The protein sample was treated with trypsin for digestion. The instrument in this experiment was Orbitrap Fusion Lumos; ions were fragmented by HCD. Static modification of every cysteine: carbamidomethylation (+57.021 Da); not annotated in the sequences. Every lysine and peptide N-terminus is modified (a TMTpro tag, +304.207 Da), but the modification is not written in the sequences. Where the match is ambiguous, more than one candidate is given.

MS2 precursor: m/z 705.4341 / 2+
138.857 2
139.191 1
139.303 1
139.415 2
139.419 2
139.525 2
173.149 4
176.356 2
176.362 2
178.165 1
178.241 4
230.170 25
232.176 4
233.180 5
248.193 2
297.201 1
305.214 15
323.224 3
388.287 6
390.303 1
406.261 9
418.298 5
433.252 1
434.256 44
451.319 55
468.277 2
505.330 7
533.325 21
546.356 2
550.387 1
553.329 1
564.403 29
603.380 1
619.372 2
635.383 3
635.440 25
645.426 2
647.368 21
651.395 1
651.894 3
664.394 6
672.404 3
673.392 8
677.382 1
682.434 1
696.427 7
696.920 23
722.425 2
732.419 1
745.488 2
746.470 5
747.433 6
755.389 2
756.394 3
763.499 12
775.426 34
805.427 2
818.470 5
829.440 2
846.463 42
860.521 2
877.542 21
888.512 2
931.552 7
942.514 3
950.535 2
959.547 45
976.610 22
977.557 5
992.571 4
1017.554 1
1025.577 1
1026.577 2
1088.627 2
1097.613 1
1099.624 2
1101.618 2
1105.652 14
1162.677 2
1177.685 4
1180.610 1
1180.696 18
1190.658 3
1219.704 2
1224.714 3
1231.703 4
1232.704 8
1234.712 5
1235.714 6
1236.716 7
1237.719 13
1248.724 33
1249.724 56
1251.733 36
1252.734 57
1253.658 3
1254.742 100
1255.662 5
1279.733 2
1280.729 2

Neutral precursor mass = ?
1408.854 Da = 2 × (m/z − 1.00728).

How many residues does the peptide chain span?
Residue count: 7.

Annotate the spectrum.
305.214 → cleaved tag
406.261 → a1
434.256 → b1
451.319 → y1
505.330 → a2
533.325 → b2
564.403 → y2
619.372 → a3
635.440 → y3
647.368 → b3
696.427 → prec-H2O(2+)
696.920 → prec-NH3(2+)
745.488 → y4-H2O
746.470 → y4-NH3
747.433 → a4
763.499 → y4
775.426 → b4
818.470 → a5
829.440 → b5-NH3
846.463 → b5
860.521 → y5-NH3
877.542 → y5
931.552 → a6
942.514 → b6-NH3
959.547 → b6
976.610 → y6

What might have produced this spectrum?
- EVNQALK, 0.99

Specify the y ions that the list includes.
y1, y2, y3, y4, y5 and y6.

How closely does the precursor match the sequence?
The deviation from the calculated m/z of 705.4340 is +0.1 ppm.

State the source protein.
RUN and FYVE domain-containing protein 1 (RUFY1, Q96T51), residues 629 to 635.